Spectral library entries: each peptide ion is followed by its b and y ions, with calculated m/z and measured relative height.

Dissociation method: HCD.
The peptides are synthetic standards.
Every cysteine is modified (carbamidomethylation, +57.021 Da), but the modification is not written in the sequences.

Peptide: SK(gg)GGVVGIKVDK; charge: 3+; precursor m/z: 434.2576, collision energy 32
971.588,0.10 (y10)
914.567,0.03 (y9)
857.545,0.03 (y8)
812.462,0.02 (b8)
758.477,0.41 (y7)
699.378,0.07 (b7)
659.409,1.00 (y6)
642.357,0.07 (b6)
602.387,0.13 (y5)
543.289,0.31 (b5)
489.303,0.35 (y4)
486.298,0.48 (y10^2)
457.787,0.06 (y9^2)
444.220,0.06 (b4)
429.276,0.02 (y8^2)
387.199,0.04 (b3)
379.742,0.25 (y7^2)
361.208,0.27 (y3)
330.208,0.11 (y6^2)
330.177,0.06 (b2)
301.697,0.03 (y5^2)
272.148,0.02 (b5^2)
262.140,0.19 (y2)
245.155,0.03 (y4^2)
147.113,0.19 (y1)

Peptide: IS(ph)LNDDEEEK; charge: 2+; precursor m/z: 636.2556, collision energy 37
991.421,0.25 (y8)
878.337,1.00 (y7)
764.294,0.62 (y6)
649.268,0.70 (y5)
534.241,0.54 (y4)
405.198,0.50 (y3)
281.090,0.16 (b2)
276.155,0.62 (y2)
147.113,0.36 (y1)

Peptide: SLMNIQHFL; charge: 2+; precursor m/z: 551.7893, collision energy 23
902.455,1.00 (y7)
824.408,0.34 (b7)
771.415,0.62 (y6)
657.372,0.17 (y5)
559.291,0.12 (b5)
544.288,0.23 (y4)
451.731,0.56 (y7^2)
416.229,0.22 (y3)
279.170,0.29 (y2)
201.123,0.58 (b2)
132.102,0.23 (y1)

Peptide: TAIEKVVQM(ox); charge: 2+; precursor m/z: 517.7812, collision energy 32
933.507,0.06 (y8)
869.509,0.05 (b8)
862.470,0.56 (y7)
749.386,0.73 (y6)
741.451,0.12 (b7)
642.382,0.22 (b6)
620.344,0.37 (y5)
543.314,0.05 (b5)
492.249,0.10 (y4)
467.257,0.01 (y8^2)
435.258,0.02 (b8^2)
431.739,0.09 (y7^2)
415.219,0.10 (b4)
393.180,0.25 (y3)
371.229,0.10 (b7^2)
294.112,0.36 (y2)
286.176,0.12 (b3)
173.092,1.00 (b2)
166.053,0.73 (y1)

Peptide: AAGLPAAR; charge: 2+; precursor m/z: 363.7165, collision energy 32
655.389,0.07 (y7)
584.352,0.44 (y6)
527.330,0.15 (y5)
414.246,1.00 (y4)
410.240,0.04 (b5)
317.193,0.08 (y3)
246.156,0.04 (y2)
207.627,0.09 (y4^2)
200.103,0.44 (b3)
175.119,0.55 (y1)
143.081,0.30 (b2)

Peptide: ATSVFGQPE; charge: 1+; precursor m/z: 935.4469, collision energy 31
691.341,0.18 (b7)
577.262,0.04 (y5)
563.282,0.07 (b6)
506.261,0.13 (b5)
359.193,0.27 (b4)
260.124,0.10 (b3)
245.113,1.00 (y2)
173.092,0.09 (b2)
148.060,0.11 (y1)

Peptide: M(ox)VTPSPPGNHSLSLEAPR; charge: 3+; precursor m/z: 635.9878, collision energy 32
1374.712,0.03 (y13)
1277.660,0.09 (y12)
1180.607,0.02 (y11)
1009.543,0.03 (y9)
872.484,0.07 (y8)
830.426,0.10 (y16^2)
785.452,0.03 (y7)
779.902,0.13 (y15^2)
731.376,0.11 (y14^2)
687.860,1.00 (y13^2)
672.367,0.04 (y6)
639.333,0.14 (y12^2)
590.807,0.02 (y11^2)
585.336,0.02 (y5)
472.251,0.02 (y4)
348.159,0.12 (b3)
343.209,0.05 (y3)
272.172,0.02 (y2)
247.111,0.21 (b2)

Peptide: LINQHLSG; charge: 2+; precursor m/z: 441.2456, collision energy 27
768.400,0.28 (y7)
719.420,0.03 (b6)
655.316,1.00 (y6)
606.336,0.18 (b5)
541.273,0.05 (y5)
413.214,0.31 (y4)
403.730,0.01 (b7^2)
384.704,0.03 (y7^2)
360.214,0.01 (b6^2)
341.218,0.01 (b3)
328.162,0.01 (y6^2)
303.672,0.01 (b5^2)
276.155,0.01 (y3)
227.175,0.27 (b2)
163.071,0.09 (y2)

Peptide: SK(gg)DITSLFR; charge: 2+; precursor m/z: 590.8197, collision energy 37
851.462,1.00 (y7)
736.435,0.37 (y6)
623.351,0.39 (y5)
558.288,0.01 (b4)
547.304,0.02 (y8^2)
522.303,0.15 (y4)
445.204,0.08 (b3)
435.271,0.05 (y3)
330.177,0.05 (b2)
322.187,0.06 (y2)
175.119,0.10 (y1)

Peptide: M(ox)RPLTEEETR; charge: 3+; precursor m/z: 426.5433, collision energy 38
877.426,0.01 (y7)
764.342,0.11 (y6)
744.371,0.05 (b6)
663.294,0.42 (y5)
615.328,0.10 (b5)
534.252,0.68 (y4)
514.281,0.50 (b4)
405.209,0.46 (y3)
401.197,0.05 (b3)
304.144,0.24 (b2)
276.167,1.00 (y2)
257.644,0.01 (b4^2)
201.102,0.02 (b3^2)
175.119,0.45 (y1)
152.576,0.04 (b2^2)

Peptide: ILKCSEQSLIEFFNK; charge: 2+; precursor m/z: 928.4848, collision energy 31
1629.794,0.06 (y13)
1501.699,0.34 (y12)
1448.745,0.04 (b12)
1341.668,0.28 (y11)
1301.677,0.12 (b11)
1254.636,0.10 (y10)
1172.634,0.10 (b10)
1125.594,0.10 (y9)
1059.550,0.12 (b9)
997.535,0.20 (y8)
946.466,0.14 (b8)
910.503,0.16 (y7)
871.943,0.26 (y14^2)
859.434,0.06 (b7)
815.401,1.00 (y13^2)
798.411,0.06 (b13^2)
797.419,0.22 (y6)
731.376,0.08 (b6)
684.335,0.46 (y5)
602.333,0.04 (b5)
555.293,0.42 (y4)
515.301,0.28 (b4)
430.221,0.06 (b7^2)
408.224,0.34 (y3)
355.270,0.08 (b3)
261.156,0.42 (y2)
227.175,0.12 (b2)
147.113,0.12 (y1)